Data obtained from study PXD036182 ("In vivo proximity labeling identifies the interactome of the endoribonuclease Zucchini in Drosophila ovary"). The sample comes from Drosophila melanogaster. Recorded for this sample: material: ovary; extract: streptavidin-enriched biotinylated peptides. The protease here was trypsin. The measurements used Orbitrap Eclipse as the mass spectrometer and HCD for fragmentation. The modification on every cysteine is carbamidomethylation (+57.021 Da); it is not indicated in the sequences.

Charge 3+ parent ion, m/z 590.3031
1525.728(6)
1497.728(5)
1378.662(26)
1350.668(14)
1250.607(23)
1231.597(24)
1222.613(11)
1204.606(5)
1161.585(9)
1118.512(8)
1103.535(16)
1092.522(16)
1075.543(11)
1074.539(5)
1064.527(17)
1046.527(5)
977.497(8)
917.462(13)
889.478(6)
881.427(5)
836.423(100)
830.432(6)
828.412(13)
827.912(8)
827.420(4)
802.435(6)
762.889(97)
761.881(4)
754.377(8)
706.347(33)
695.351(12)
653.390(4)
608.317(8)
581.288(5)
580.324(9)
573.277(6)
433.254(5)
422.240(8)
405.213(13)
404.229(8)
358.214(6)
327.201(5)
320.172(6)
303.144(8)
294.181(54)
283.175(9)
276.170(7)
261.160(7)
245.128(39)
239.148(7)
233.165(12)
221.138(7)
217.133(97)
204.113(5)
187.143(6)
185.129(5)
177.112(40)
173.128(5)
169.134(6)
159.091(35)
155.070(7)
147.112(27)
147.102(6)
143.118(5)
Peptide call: PFLYRPNWSWQFK (high, 99%)
Formula: C89H117N21O18; Calculated monoisotopic mass: 1767.8885 Da; Share of listed intensity explained: 68%; Backbone bonds with an ion: 10 of 12; Source protein: Glutamine-dependent NAD(+) synthetase (Nadsyn, Q9VYA0); Residues: 674-686; Protein's organism: Drosophila melanogaster; Order not fixed by the main ion series: Y4-R5, P6-N7
Assignments:
1525.728(6) <none>
1497.728(5) <none>
1378.662(26) <none>
1350.668(14) <none>
1250.607(23) <none>
1231.597(24) <y9-17>
1222.613(11) <none>
1204.606(5) <none>
1161.585(9) <b9>
1118.512(8) <none>
1103.535(16) <none>
1092.522(16) <y8>
1075.543(11) <none>
1074.539(5) <b8>
1064.527(17) <none>
1046.527(5) <none>
977.497(8) <none>
917.462(13) <none>
889.478(6) <none>
881.427(5) <y6>
836.423(100) <y12^2+>
830.432(6) <none>
828.412(13) <y12-17^2+ iso1>
827.912(8) <y12-17^2+>
827.420(4) <y12-18^2+>
802.435(6) <none>
762.889(97) <y11^2+>
761.881(4) <none>
754.377(8) <y11-17^2+>
706.347(33) <y10^2+>
695.351(12) <y5>
653.390(4) <none>
608.317(8) <y4>
581.288(5) <b9^2+>
580.324(9) <internal-FLYR>
573.277(6) <none>
433.254(5) <internal-LYR>
422.240(8) <y3>
405.213(13) <y3-17>
404.229(8) <y3-18>
358.214(6) <b3>
327.201(5) <none>
320.172(6) <internal-YR>
303.144(8) <none>
294.181(54) <y2>
283.175(9) <none>
276.170(7) <y2-18>
261.160(7) <internal-FL>
245.128(39) <b2>
239.148(7) <none>
233.165(12) <internal-FL-28>
221.138(7) <none>
217.133(97) <a2>
204.113(5) <none>
187.143(6) <none>
185.129(5) <none>
177.112(40) <none>
173.128(5) <none>
169.134(6) <none>
159.091(35) <W immonium>
155.070(7) <none>
147.112(27) <y1>
147.102(6) <none>
143.118(5) <none>